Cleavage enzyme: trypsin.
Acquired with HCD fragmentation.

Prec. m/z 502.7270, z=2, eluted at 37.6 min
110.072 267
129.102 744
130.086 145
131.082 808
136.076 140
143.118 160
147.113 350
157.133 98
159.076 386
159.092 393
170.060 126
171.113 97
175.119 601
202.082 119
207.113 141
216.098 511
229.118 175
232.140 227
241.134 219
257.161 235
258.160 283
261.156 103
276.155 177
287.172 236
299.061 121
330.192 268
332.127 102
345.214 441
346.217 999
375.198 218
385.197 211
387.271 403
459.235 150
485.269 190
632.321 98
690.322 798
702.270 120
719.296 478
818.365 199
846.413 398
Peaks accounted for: 175.119 is y(1)+ +R, 232.140 is y(2)+ +G, 719.296 is y(6)+, 818.365 is y(7)+ +V, 702.270 is y(6)-NH3+, 258.160 is a(2)+, 159.092 is imm W
Sequence: WVNEEDGR
Reliability: high, 99%
Chemical formula: C42H61N13O16 | Monoisotopic mass: 1003.4359 Da | Bonds covered: 4 of 7 | Observed mass: 1003.439 Da | Order taken from the database: N3-D6